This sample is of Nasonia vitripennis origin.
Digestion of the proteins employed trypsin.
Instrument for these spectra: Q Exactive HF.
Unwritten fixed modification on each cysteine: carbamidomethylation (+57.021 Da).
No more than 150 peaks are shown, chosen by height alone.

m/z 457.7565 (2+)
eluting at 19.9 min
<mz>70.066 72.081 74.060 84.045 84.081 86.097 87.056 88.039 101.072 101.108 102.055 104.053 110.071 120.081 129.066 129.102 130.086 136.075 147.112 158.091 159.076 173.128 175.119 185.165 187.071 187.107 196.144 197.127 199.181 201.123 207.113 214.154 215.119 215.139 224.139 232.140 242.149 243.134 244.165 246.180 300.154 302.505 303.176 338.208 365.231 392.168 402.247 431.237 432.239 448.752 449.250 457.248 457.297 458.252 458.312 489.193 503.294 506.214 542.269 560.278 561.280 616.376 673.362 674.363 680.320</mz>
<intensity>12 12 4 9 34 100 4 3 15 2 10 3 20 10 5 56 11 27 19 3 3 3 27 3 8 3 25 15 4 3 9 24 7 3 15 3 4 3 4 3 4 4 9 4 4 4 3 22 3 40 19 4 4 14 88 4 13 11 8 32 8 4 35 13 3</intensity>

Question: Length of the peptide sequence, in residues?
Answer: Length: 8 residues.

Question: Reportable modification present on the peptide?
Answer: No reportable modification.

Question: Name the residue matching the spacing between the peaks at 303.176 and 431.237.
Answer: A gap of 128.061 fits glutamine (Q), residue mass 128.059.

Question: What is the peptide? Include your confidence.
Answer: QIIEQAGR
Posterior probability: 0.99
Runners-up: n/a

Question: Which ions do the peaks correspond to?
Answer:
84.05 → Imm-E-H2O
86.10 → Imm-L/I
101.07 → a1
102.06 → Imm-E
129.07 → internal AG
158.09 → y1-NH3
175.12 → y1
214.15 → a2
215.14 → internal IE-CO
224.14 → b2-H2O
232.14 → y2
242.15 → b2
243.13 → internal IE
303.18 → y3
338.21 → b3-NH3
431.24 → y4
432.24 → y4 M+1
448.75 → p-H2O²⁺
449.25 → p-H2O²⁺ M+1
542.27 → y5-H2O
560.28 → y5
561.28 → y5 M+1
673.36 → y6
674.36 → y6 M+1

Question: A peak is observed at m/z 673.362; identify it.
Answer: m/z 673.362 = y6; the last 6 residues (IEQAGR), charge 1+.

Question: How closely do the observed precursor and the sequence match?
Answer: Taking 457.7563 as the calculated m/z, the error equals +0.3 ppm.

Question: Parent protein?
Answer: Vinculin (A0A7M7QK95), residues 320 to 327 (shared; other genes: 8).